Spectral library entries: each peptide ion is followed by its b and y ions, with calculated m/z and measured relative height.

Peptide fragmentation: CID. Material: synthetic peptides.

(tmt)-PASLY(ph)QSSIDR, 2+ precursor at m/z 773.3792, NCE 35
289.151;6 = y5^2, 290.146;9 = y2, 327.223;4 = b1, 398.260;30 = b2, 403.230;13 = y3,
474.695;14 = y7^2, 485.292;23 = b3, 490.262;21 = y4, 531.237;12 = y8^2, 574.753;10 = y9^2,
577.294;18 = y5, 598.376;24 = b4, 610.271;9 = y10^2, 705.353;18 = y6, 841.406;19 = b5,
948.382;31 = y7, 969.464;19 = b6, 1056.496;11 = b7, 1061.466;17 = y8, 1143.528;6 = b8,
1148.498;54 = y9, 1219.535;17 = y10, 1256.613;7 = b9, 1371.640;100 = b10

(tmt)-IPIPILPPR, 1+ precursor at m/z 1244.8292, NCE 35
369.224;5 = y3, 440.307;6 = b2, 482.309;6 = y4, 553.391;34 = b3, 595.393;2 = y5,
650.444;3 = b4, 692.445;15 = y6, 763.528;56 = b5, 805.529;2 = y7, 876.612;100 = b6,
902.582;21 = y8, 973.665;9 = b7, 1070.718;16 = b8

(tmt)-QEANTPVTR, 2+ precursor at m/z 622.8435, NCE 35
175.119;5 = y1, 276.167;5 = y2, 358.229;53 = b1, 375.235;2 = y3, 472.288;37 = y4,
487.271;91 = b2, 558.308;30 = b3, 573.336;28 = y5, 672.351;44 = b4, 687.378;21 = y6,
758.416;88 = y7, 773.399;100 = b5, 870.452;7 = b6, 887.458;63 = y8, 969.520;49 = b7,
1070.568;40 = b8

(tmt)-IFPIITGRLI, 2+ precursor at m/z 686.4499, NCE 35
245.186;2 = y2, 343.254;44 = b1, 393.266;1 = y7^2, 458.309;8 = y4, 490.323;56 = b2,
515.326;1 = y9^2, 559.356;8 = y5, 564.361;74 = b8^2, 587.375;3 = b3, 620.903;18 = b9^2,
672.440;11 = y6, 700.460;18 = b4, 785.524;9 = y7, 813.544;28 = b5, 882.577;100 = y8,
914.591;9 = b6, 971.613;3 = b7, 1029.646;88 = y9

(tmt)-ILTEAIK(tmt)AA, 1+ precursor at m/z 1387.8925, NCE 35
456.338;3 = b2, 518.350;7 = y3, 557.386;3 = b3, 631.434;5 = y4, 686.429;14 = b4,
702.471;8 = y5, 757.466;25 = b5, 831.514;3 = y6, 870.550;25 = b6, 932.561;6 = y7,
1045.646;12 = y8, 1227.808;100 = b7, 1298.845;71 = b8

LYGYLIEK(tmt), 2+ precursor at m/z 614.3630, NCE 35
277.155;8 = b2, 334.176;17 = b3, 366.247;2 = y4^2, 376.276;45 = y1, 447.779;12 = y5^2,
476.289;2 = y6^2, 497.239;20 = b4, 505.318;100 = y2, 557.821;5 = y7^2, 618.402;37 = y3,
723.408;34 = b6, 731.486;60 = y4, 852.450;10 = b7, 894.550;5 = y5, 951.571;18 = y6

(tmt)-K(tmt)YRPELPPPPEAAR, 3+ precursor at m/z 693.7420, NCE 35
317.193;8 = y3, 320.674;1 = y6^2, 375.749;1 = b2^2, 417.727;5 = y8^2, 453.800;15 = b3^2,
538.790;1 = y10^2, 543.289;4 = y5, 566.848;48 = b5^2, 587.428;5 = b1, 623.390;24 = b6^2,
640.341;9 = y6, 665.367;5 = y12^2, 671.916;100 = b7^2, 720.442;13 = b8^2, 737.394;7 = y7,
746.899;4 = y13^2, 750.491;3 = b2, 768.969;5 = b9^2, 817.495;7 = b10^2, 834.447;29 = y8,
882.016;52 = b11^2, 906.593;1 = b3, 917.535;21 = b12^2, 947.531;15 = y9, 953.054;24 = b13^2,
1132.688;3 = b5, 1173.626;9 = y11, 1245.772;4 = b6

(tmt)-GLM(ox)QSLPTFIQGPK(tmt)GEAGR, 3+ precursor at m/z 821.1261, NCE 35
793.946;100 = y13^2, 875.486;50 = b6, 894.004;25 = y15^2, 1000.574;50 = y8, 1080.100;50 = b16^2

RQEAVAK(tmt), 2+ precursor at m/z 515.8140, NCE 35
285.167;10 = b2, 373.734;3 = y5^2, 376.276;40 = y1, 414.210;55 = b3, 437.763;22 = y6^2,
447.313;42 = y2, 485.247;25 = b4, 546.381;16 = y3, 584.315;10 = b5, 617.418;88 = y4,
655.352;15 = b6, 746.461;29 = y5, 874.520;100 = y6

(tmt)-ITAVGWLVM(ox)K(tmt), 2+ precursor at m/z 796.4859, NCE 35
343.254;37 = b1, 376.276;36 = y1, 444.302;29 = b2, 461.275;1 = y5^2, 489.786;3 = y6^2,
515.339;64 = b3, 523.311;23 = y2, 614.407;100 = b4, 622.380;24 = y3, 625.362;1 = y9^2,
671.429;71 = b5, 735.464;23 = y4, 857.508;59 = b6, 921.543;22 = y5, 970.592;53 = b7,
978.564;72 = y6, 1069.661;48 = b8, 1077.633;26 = y7, 1148.670;19 = y8, 1216.696;11 = b9,
1249.718;40 = y9

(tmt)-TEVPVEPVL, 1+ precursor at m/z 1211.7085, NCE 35
460.260;25 = b2, 559.329;54 = b3, 653.387;9 = y6, 656.382;4 = b4, 752.455;3 = y7,
755.450;19 = b5, 884.493;100 = b6, 981.545;4 = b7, 1080.614;26 = b8